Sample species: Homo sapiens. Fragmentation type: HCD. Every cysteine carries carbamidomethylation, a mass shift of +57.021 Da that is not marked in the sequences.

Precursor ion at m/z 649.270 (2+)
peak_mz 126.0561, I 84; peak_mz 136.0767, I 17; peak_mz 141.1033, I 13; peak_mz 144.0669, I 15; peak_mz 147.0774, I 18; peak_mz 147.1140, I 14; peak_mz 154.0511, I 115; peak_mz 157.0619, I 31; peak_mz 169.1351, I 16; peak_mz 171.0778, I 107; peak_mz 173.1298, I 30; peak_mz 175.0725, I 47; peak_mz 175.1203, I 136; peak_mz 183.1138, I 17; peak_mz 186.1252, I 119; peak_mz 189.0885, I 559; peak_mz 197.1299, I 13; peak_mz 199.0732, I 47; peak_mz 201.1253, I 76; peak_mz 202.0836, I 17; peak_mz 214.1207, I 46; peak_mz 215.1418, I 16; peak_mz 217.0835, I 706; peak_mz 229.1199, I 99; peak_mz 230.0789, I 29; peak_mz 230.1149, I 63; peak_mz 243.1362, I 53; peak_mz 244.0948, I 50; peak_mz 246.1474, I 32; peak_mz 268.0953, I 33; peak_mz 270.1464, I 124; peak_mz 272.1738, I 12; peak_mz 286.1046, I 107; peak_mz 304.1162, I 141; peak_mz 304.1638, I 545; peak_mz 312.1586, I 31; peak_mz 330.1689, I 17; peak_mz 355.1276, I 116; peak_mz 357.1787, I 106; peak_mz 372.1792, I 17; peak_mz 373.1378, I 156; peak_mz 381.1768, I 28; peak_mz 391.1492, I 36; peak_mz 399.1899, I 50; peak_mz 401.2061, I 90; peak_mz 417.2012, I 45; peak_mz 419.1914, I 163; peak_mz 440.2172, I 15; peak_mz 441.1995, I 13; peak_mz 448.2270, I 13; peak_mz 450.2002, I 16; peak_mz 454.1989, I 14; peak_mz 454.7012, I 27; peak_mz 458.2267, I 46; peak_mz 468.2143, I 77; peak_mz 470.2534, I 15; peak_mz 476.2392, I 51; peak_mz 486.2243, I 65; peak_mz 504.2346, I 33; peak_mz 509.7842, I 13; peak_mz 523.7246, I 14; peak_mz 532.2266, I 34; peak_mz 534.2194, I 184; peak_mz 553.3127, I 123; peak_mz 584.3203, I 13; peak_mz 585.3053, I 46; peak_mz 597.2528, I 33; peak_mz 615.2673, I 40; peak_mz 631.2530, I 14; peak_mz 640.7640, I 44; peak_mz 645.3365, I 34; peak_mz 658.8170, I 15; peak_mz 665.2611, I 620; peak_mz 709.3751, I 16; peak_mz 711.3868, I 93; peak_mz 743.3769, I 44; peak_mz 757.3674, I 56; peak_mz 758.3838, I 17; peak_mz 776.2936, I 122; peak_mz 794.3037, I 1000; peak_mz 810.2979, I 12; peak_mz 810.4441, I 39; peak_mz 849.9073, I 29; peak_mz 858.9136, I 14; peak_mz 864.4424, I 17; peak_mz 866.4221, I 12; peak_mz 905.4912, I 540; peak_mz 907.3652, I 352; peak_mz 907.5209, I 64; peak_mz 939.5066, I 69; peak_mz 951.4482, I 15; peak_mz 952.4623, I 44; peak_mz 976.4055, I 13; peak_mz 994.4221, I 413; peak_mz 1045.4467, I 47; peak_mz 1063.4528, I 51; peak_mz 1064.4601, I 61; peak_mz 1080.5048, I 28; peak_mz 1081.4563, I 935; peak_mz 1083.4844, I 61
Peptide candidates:
1. SESSLEMDDER | 99%
Calculated monoisotopic mass: 1296.5140 Da; Backbone bonds with an ion: 9 of 10; Protein match: Coiled-coil domain-containing protein 6 (CCDC6, Q16204); Protein's organism: Homo sapiens; Neutral mass: 1296.525 Da
Peak assignments: {"y6": 794.3037, "y9": 1081.4563, "b2": 217.0835, "y5": 665.2611, "a2": 189.0885, "y2": 304.1638, "y8": 994.4221, "y4": 534.2194, "y3": 419.1914, "b4-H2O": 373.1378, "b3": 304.1162, "y1": 175.1203, "y6-H2O": 776.2936, "b3-H2O": 286.1046, "int(SL)": 201.1253, "b5-H2O": 486.2243, "y9-H2O 13C": 1064.4601, "int(LE)": 243.1362, "a5": 476.2392, "y9-H2O": 1063.4528, "b2-H2O": 199.0732, "int(SS)": 175.0725, "int(ESSL)": 417.2012, "b6-H2O": 615.2673, "b4": 391.1492, "y9-H2O++": 532.2266, "b5": 504.2346, "int(SLE-H2O)": 312.1586, "int(SS-H2O)": 157.0619, "int(SL-CO)": 173.1298, "int(SS-CO)": 147.0774, "int(SL-H2O)": 183.1138, "int(SLE)": 330.1689, "int(LE-CO)": 215.1418, "y7++": 454.1989, "y8-H2O": 976.4055}